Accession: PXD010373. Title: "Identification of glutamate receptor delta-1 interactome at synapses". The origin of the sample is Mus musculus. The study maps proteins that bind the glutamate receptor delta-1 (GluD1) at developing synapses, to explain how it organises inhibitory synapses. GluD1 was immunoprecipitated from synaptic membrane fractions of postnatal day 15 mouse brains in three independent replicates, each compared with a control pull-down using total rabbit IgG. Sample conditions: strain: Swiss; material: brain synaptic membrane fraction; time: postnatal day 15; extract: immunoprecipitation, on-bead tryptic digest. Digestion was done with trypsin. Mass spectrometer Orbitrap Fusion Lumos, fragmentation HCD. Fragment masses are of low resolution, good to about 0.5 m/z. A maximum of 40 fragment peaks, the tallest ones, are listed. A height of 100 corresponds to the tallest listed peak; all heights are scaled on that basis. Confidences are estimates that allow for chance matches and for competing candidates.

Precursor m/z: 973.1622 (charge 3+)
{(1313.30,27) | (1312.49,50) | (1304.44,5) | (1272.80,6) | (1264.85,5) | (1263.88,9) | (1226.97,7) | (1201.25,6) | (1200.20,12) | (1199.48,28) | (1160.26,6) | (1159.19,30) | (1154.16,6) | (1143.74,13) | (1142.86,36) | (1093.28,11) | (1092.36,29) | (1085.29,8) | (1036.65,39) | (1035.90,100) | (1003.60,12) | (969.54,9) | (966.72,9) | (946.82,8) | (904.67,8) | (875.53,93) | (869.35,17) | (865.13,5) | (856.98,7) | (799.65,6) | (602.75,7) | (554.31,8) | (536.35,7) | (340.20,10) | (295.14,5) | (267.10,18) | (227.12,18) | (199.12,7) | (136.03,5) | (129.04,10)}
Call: MYPELTLPLFSEVSQRFPTTHPNGR
ID confidence: 0.90
Lower-ranked matches: nothing close
PTMs: none
Calculated monoisotopic mass: 2916.4592 Da
Error: +1.9 ppm
Explained intensity: 58%
Organism: Mus musculus
Measured neutral mass: 2916.465 Da
Stretches of unproven order: M1-Y2, P8-F10, S11-R16, F17-R25
Annotation: Imm-Y at 136.03 | a2 at 267.10 | b2 at 295.14 | y15++ at 856.98 | y23-H2O+++ at 869.35 | y23+++ at 875.53 | b16++ at 946.82 | y18++ at 1035.90 | y19++ at 1092.36 | y20++ at 1142.86 | y21++ at 1199.48 | y22++ at 1263.88 | y23++ at 1312.49